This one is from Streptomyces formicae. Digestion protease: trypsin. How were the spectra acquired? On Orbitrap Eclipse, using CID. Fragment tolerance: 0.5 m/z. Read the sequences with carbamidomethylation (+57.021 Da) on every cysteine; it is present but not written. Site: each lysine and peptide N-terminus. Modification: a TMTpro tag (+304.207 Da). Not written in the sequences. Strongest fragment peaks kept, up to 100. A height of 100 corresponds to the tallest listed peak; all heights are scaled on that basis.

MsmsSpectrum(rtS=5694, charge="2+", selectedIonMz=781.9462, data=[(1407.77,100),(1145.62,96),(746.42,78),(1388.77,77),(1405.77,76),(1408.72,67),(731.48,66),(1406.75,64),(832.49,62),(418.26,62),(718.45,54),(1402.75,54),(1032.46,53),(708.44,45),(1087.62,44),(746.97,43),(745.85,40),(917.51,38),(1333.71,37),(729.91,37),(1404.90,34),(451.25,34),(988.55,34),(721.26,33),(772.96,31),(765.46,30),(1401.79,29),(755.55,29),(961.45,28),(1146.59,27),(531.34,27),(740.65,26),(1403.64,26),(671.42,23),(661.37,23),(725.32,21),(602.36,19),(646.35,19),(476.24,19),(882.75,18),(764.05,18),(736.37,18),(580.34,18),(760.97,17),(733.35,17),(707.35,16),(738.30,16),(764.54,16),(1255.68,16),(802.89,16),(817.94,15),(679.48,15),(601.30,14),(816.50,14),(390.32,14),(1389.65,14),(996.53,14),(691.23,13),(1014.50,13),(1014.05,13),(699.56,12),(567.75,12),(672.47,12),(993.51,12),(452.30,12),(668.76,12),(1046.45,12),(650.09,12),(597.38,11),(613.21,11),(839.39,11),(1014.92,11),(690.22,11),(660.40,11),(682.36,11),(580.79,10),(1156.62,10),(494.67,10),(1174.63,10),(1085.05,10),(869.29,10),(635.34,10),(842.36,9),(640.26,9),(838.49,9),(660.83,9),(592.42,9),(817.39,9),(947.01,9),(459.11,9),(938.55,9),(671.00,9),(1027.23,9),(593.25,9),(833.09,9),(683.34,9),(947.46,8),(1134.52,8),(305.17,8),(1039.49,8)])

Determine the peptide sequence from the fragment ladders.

Charge 2+ and m/z 781.9462 put the neutral mass of the precursor at 1561.878 Da.

Here is the y series, read from the C-terminus and starting from water plus a proton (19.018):
y? 476.24: +457.22 = a gap that this step does not resolve
y? 646.35: +170.11 = a mass that would fit A + V, or G + L/I
y? 832.49: +186.14 = W
y? 961.45: +128.96 = E
y? 1032.46: +71.01 = A
y? 1145.62: +113.16 = L/I
Remaining mass between the last y ion and MH+: 417.27 = L/I with the terminal +304.21

In the b series, reading runs from the N-terminus and begins at a proton (1.007):
b1 418.26: +417.25 = L/I with the terminal +304.21
b2 531.34: +113.08 = L/I
b3 602.36: +71.02 = A
b4 731.48: +129.12 = E
b5 917.51: +186.03 = W
b6 988.55: +71.04 = A
b7 1087.62: +99.07 = V
b8 1174.63: +87.01 = S
b10 1388.77: +214.14 = a mass that would fit D + V, or L/I + T
The gap from the last b ion to the whole peptide (MH+, less water) is 156.10, which corresponds to R

These steps get as far as LLAEWAVS[214.14]R, leaving the gaps open. L is written for L/I.

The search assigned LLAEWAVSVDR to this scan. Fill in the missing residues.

VD accounts for the 214.14 gap (calc. 214.095).
The peptide's calculated mass is 1561.879 Da.

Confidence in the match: 99%
Fragment ions: y10+ = 1145.62 | b10+ = 1388.77 | b4+ = 731.48 | y7+ = 832.49 | b1+ = 418.26 | y9+ = 1032.46 | b7+ = 1087.62 | b5+ = 917.51 | b6+ = 988.55 | precursor-H2O++ = 772.96 | y8+ = 961.45 | y10+ M+1 = 1146.59 | b2+ = 531.34 | b3+ = 602.36 | y6+ = 646.35 | y4+ = 476.24 | b9-H2O+ = 1255.68 | a1+ = 390.32 | b10+ M+1 = 1389.65 | y9-H2O+ = 1014.50 | b8-H2O+ = 1156.62 | b8+ = 1174.63